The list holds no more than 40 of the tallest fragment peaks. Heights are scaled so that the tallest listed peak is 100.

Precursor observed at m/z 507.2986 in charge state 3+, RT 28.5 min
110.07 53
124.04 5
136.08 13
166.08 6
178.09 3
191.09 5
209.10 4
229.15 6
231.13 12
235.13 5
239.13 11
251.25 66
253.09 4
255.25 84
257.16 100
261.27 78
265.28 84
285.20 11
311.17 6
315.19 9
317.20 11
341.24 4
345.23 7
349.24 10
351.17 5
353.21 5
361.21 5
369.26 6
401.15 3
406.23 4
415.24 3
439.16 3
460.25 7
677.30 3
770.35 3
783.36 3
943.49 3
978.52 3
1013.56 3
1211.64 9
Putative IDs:
#1 [+304.2071]-K[+304.2071]AHDDAVR [fairly high]
Molecular formula: C53[13C]14H112N16[15N]4O19
Mass error: -1.6 ppm
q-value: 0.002
Protein match: Pescadillo homolog (Pes1, A0A9J7EZ23)
Location: 571-578
Observed mass: 1518.874 Da
Residues whose order the peaks leave open: A2-D4, A6-R8
Assignments:
mz,ion
257.16,y2-NH3
110.07,immonium H
345.23,y3
460.25,y4
369.26,b1++
439.16,AHDD internal

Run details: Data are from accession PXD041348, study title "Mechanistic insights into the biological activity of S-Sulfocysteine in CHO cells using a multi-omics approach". Species sampled: Cricetulus griseus. Conditions of this sample: run type: fraction series; strain: CHO-K1 GS; material: cells; extract: tryptic peptides, high pH reversed-phase fraction; fraction: fraction 2. Protease: trypsin. Data acquired on timsTOF Pro.